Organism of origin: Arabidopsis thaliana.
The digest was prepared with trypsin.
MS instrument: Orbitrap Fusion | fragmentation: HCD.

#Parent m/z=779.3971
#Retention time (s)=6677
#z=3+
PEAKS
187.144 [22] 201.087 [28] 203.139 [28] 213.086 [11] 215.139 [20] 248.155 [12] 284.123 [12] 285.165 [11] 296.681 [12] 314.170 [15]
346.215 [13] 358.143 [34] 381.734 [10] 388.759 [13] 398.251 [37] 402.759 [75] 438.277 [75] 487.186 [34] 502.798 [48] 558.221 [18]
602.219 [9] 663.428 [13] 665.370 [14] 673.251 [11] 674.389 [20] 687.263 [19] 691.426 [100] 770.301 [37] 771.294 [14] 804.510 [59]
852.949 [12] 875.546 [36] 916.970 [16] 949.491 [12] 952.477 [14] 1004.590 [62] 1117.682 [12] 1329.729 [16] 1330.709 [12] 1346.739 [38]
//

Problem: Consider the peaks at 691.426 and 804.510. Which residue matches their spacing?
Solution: A residue mass of 113.084, that of leucine or isoleucine (L/I), matches the observed gap of 113.084.

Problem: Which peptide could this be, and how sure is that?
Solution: QRIPPVLAELNDPMEEAETIA 99%

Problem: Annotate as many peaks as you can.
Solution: 187.144 internal TI-CO, 201.087 internal AE, 203.139 y2, 213.086 internal DP, 215.139 internal TI, 248.155 b4++, 285.165 b2, 296.681 b5++, 314.170 internal LAE, 346.215 b6++, 358.143 internal PME, 398.251 b3, 402.759 b7++, 438.277 b8++, 487.186 internal PMEE, 502.798 b9++, 558.221 internal PMEEA, 663.428 a6, 665.370 b12-NH3++, 687.263 internal PMEEAE, 691.426 b6, 804.510 b7, 875.546 b8, 916.970 b16++, 952.477 b17++, 1004.590 b9, 1117.682 b10, 1329.729 b12-NH3, 1346.739 b12

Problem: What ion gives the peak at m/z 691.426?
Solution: m/z 691.426, ion b6, the first 6 residues (QRIPPV), charge 1+.

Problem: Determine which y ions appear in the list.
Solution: y2.

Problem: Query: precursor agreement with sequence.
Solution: Theory gives m/z 779.3983; the error is then -1.5 ppm.